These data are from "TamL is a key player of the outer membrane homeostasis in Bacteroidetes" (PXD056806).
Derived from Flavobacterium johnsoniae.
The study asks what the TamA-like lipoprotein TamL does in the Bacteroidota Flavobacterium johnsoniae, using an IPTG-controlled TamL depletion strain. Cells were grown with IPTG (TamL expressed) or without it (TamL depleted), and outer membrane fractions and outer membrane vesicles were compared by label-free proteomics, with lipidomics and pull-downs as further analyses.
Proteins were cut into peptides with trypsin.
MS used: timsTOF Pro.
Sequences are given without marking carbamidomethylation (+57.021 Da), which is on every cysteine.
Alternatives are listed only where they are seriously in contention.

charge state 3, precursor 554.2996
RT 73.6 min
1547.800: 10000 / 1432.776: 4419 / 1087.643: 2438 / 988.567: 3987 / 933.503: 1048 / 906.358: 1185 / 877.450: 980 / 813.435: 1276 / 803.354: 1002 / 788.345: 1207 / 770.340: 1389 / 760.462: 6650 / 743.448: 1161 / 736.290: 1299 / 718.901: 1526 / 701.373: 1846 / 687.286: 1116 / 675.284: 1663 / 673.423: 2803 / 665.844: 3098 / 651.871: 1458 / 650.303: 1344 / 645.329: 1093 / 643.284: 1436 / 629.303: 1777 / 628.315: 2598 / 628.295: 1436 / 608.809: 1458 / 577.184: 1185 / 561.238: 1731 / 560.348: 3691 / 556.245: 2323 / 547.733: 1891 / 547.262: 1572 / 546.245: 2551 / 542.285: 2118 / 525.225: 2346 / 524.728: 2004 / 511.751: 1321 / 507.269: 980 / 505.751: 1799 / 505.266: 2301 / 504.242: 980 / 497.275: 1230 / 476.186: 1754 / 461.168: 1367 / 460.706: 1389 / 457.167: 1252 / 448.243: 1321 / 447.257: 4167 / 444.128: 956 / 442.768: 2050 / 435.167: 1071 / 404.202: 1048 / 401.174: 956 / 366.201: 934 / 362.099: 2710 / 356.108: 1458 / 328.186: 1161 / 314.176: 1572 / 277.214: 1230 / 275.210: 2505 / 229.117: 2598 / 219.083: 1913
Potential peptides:
* LDMDVVDISIIGDKK, firm
PTMs: none
Molecular formula: C72H125N17O25S
Monoisotopic mass: 1659.8753 Da
Error: +1.0 ppm
Intensity explained: 43%
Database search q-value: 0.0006
Protein match: Phosphate acetyltransferase (SAMN05444388_10446, A0A1M5M4L0)
Residues: 406-420
Taxon: Flavobacterium johnsoniae
Measured neutral mass: 1659.877 Da
Residues whose order the peaks leave open: M3-V5, G12-D13
Peak identities: y2 (275.210); y4 (447.257); y5 (560.348); y6 (673.423); y7 (760.462); y9 (988.567); y10 (1087.643); y13 (1432.776); y14 (1547.800); b2 (229.117); b7 (788.345); b4-H2O (457.167); b5-H2O (556.245); b7-H2O (770.340); VDI internal (328.186); DMD internal (362.099); DMDV internal (461.168)